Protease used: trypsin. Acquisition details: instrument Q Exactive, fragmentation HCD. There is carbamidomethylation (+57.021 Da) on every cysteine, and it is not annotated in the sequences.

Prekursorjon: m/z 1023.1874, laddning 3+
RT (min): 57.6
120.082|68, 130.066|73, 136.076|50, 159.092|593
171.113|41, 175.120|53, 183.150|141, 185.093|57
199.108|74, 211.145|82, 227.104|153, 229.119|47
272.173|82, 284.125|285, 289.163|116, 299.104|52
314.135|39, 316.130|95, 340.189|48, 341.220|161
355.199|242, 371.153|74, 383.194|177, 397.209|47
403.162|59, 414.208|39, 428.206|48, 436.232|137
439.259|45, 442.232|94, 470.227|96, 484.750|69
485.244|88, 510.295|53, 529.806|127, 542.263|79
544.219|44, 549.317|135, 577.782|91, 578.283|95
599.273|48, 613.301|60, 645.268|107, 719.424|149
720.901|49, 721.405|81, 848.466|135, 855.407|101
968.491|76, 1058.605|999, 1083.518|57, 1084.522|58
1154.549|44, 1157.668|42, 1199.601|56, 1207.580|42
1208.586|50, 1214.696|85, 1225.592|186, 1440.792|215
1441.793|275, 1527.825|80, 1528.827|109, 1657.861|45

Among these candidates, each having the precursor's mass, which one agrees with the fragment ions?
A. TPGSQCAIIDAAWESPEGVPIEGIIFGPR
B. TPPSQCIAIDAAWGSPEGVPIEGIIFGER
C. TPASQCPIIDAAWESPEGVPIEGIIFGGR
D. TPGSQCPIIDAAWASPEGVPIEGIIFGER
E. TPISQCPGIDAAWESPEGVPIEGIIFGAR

Pick C, TPASQCPIIDAAWESPEGVPIEGIIFGGR.

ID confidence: firm, 98%
Annotation: 1058.605 y10; 159.092 imm W; 284.125 int. PEG; 1441.793 y14+i; 1440.792 y14; 1225.592 b12; 383.194 int. PEGV; 227.104 int. PE; 719.424 y7; 183.150 int. PI-CO; 436.232 y4; 549.317 y5; 848.466 y8; 529.806 y10(2+); 289.163 y3; 1528.827 y15+i; 645.268 b6; 855.407 b8; 316.130 int. WE; 1214.696 y12; 211.145 int. PI; 721.405 y14(2+)+i; 1527.825 y15; 968.491 b9; 199.108 b2; 120.082 imm F; 403.162 int. WES; 1084.522 b10+i; 185.093 int. SP; 1083.518 b10; 510.295 int. PIIDA; 175.120 y1; 1208.586 b12-H2O+i; 720.901 y14(2+); 340.189 int. PIE; 229.119 int. ID; 397.209 int. PIEG; 439.259 int. PIID; 544.219 int. PASQC; 1154.549 b11; 1157.668 y11; 1207.580 b12-H2O; 171.113 a2; 314.135 int. ESP